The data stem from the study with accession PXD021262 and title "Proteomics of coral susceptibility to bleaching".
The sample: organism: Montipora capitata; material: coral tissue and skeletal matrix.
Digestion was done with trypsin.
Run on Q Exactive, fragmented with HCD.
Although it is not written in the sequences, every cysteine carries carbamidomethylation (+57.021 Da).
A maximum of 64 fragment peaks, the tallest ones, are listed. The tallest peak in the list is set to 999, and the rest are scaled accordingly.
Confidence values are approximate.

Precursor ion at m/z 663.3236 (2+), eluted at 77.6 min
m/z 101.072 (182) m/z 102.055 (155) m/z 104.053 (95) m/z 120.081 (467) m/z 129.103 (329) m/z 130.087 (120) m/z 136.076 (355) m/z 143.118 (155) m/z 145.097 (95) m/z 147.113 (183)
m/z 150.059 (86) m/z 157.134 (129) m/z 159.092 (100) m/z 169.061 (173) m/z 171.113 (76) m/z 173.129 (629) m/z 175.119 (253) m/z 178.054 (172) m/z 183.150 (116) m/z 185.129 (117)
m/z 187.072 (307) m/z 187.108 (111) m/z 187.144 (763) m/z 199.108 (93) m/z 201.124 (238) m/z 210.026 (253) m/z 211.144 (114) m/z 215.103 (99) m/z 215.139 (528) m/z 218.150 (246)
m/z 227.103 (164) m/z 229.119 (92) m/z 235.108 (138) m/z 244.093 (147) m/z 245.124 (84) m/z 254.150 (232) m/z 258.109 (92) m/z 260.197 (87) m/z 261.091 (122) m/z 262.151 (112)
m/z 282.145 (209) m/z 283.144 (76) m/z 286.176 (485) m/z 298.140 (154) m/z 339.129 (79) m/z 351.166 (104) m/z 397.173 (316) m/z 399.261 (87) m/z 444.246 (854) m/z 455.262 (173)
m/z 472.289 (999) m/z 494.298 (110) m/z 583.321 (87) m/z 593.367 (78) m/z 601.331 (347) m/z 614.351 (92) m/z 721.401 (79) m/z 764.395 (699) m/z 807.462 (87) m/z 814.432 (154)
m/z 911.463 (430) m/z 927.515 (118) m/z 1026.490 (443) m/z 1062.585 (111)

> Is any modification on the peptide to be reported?
Nope.

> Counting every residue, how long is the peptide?
The peptide has 11 residues.

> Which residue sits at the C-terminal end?
Arginine, symbol R.

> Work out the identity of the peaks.
175.119 y1
262.151 y2
472.289 y4
601.331 y5
764.395 y6
911.463 y7
1026.490 y8
187.072 b2
245.124 y2-NH3
455.262 y4-NH3
583.321 y5-H2O
169.061 b2-H2O
282.145 b3-H2O
397.173 b4-H2O
102.055 a1
120.081 imm(F)
136.076 imm(Y)

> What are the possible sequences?
EGIDFYEPISR
Estimated confidence: 0.99

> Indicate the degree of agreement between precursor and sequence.
The deviation from the calculated m/z of 663.3222 is +2.0 ppm.

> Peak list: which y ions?
y1, y2, y4, y5, y6, y7 and y8.